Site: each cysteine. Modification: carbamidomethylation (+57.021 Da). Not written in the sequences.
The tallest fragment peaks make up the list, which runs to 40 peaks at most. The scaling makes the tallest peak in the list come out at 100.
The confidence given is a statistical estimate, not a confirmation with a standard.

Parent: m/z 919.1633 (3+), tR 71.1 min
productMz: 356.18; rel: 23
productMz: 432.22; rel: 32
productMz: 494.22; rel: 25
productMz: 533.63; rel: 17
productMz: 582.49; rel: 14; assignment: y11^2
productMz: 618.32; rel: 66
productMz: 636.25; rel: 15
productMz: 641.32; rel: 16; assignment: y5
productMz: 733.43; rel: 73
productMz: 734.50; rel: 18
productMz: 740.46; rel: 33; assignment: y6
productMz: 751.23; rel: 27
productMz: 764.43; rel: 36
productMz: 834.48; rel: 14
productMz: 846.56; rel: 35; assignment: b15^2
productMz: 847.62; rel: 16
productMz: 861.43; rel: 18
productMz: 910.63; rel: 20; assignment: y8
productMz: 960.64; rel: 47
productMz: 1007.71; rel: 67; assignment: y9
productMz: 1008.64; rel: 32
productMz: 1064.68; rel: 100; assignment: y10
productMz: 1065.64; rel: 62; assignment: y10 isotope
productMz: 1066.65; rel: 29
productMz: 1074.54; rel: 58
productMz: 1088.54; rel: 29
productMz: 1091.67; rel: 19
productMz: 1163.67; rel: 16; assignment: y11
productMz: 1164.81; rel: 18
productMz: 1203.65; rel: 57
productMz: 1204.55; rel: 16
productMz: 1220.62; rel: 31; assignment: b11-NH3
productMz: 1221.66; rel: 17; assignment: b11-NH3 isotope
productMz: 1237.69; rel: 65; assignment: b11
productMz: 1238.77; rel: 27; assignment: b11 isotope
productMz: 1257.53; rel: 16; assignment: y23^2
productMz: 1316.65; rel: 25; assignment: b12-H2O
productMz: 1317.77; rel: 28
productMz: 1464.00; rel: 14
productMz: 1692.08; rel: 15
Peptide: KLGAELDLYSFPEEVGPGLVLFHPK
Conf.: 90%
Mods: none
Molecular formula: C131H199N29O36
Theoretical neutral mass: 2754.4633 Da
Mass error: +1.7 ppm
Explained intensity: 42%
Taxon: Cutibacterium granulosum
Measured neutral mass: 2754.468 Da
Stretches of unproven order: K1-L2, G3-F11, P12-E14, G18-L19, L21-K25

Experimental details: This sample is of Cutibacterium granulosum DSM 20700 origin. Proteins were digested with trypsin. Tandem mass spectra were obtained on Orbitrap Fusion Lumos by means of CID fragmentation. Fragment m/z values are accurate only to about 0.5.